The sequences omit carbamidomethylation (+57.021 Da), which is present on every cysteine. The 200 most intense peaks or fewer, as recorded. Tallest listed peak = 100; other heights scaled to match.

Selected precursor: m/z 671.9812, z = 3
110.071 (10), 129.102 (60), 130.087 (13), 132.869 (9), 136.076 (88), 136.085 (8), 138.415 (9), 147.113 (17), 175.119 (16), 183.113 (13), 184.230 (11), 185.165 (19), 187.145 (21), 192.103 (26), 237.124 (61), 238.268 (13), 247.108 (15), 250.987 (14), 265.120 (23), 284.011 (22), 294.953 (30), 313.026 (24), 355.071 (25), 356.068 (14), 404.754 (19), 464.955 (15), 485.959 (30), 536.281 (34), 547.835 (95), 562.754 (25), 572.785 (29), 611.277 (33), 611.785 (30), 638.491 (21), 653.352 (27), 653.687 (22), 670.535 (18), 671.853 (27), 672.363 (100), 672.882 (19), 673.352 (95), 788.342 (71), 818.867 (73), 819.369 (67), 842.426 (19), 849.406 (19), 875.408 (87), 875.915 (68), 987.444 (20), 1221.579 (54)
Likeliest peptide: YTIDNVSPHAQPEEEER - highly likely
Mods: none
Backbone bonds with an ion: 7 of 16
Observed mass: 2012.922 Da
Residues the ladder does not order: Y1-T2, D4-S7, A10-Q11, P12-E16
Identified fragments: 110.071: imm(H); 136.076: imm(Y); 175.119: y1; 237.124: a2; 247.108: b2-H2O; 265.120: b2; 562.754: y9++; 611.277: y10++; 788.342: y6; 818.867: y14++; 819.369: y14++ M+1; 875.408: y15++; 875.915: y15++ M+1; 987.444: y8

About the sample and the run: The sample was obtained from Homo sapiens. The proteins underwent trypsin digestion. For these spectra the fragmentation method was HCD.